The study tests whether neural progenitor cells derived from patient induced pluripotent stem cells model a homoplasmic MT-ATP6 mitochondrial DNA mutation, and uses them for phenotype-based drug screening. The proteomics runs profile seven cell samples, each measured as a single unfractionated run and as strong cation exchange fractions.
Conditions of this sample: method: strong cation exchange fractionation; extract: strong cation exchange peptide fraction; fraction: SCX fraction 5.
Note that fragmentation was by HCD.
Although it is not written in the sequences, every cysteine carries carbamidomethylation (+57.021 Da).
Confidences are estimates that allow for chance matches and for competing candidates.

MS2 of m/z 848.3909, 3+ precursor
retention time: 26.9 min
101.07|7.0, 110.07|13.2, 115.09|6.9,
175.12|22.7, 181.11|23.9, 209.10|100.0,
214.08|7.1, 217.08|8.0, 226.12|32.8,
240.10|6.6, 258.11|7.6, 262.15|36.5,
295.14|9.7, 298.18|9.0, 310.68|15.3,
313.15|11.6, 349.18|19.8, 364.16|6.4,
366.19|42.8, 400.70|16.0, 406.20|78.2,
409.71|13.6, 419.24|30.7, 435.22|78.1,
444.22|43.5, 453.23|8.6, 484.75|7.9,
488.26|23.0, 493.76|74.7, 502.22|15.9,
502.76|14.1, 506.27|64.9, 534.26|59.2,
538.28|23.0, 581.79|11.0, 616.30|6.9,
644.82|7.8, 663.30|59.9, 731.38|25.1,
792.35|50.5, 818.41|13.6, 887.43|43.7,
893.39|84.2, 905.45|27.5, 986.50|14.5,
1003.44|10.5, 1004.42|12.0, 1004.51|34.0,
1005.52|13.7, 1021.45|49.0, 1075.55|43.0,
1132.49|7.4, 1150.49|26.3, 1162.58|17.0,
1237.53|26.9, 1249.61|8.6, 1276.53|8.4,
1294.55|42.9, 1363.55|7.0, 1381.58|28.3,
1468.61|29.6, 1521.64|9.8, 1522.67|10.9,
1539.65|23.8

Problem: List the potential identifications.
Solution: HAPLSPQSSVASSGSEQTEEQGSSR
Chance of being right: 0.99
Also possible: none

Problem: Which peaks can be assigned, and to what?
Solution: 101.07 = immonium Q; 110.07 = immonium H; 175.12 = y1+; 181.11 = a2+; 209.10 = b2+; 217.08 = internal-SE; 226.12 = internal-PQ; 240.10 = internal-EQ-H2O; 258.11 = internal-EQ; 262.15 = y2+; 295.14 = internal-SPQ-H2O; 298.18 = internal-PLS; 313.15 = internal-SPQ; 349.18 = y3+; 366.19 = b7++; 400.70 = b8-H2O++; 406.20 = y4+; 409.71 = b8++; 419.24 = b4+; 444.22 = b9-H2O++; 453.23 = b9++; 488.26 = b5-H2O+; 493.76 = b10-H2O++; 502.22 = y9-H2O++; 502.76 = b10++; 506.27 = b5+; 534.26 = y5+; 538.28 = b11++; 581.79 = b12++; 616.30 = b13-H2O++; 644.82 = b14-H2O++; 663.30 = y6+; 731.38 = b7+; 792.35 = y7+; 818.41 = b8+; 887.43 = b9-H2O+; 893.39 = y8+; 905.45 = b9+; 986.50 = b10-H2O+; 1003.44 = y9-H2O+; 1004.42 = y9-NH3+; 1004.51 = b10+; 1021.45 = y9+; 1075.55 = b11+; 1132.49 = y10-H2O+; 1150.49 = y10+; 1162.58 = b12+; 1237.53 = y11+; 1249.61 = b13+; 1276.53 = y12-H2O+; 1294.55 = y12+; 1381.58 = y13+; 1468.61 = y14+; 1521.64 = y15-H2O+; 1539.65 = y15+

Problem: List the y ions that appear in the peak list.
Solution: y1, y2, y3, y4, y5, y6, y7, y8, y9, y10, y11, y12, y13, y14 and y15.

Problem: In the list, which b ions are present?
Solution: b2, b4, b5, b7, b8, b9, b10, b11, b12 and b13.

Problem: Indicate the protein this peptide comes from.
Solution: Protein Smaug homolog 2 (SAMD4B, Q5PRF9), residues 267 to 291.

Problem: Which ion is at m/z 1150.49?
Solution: It is y10+ at m/z 1150.49: the last 10 residues (EQTEEQGSSR), charge 1+.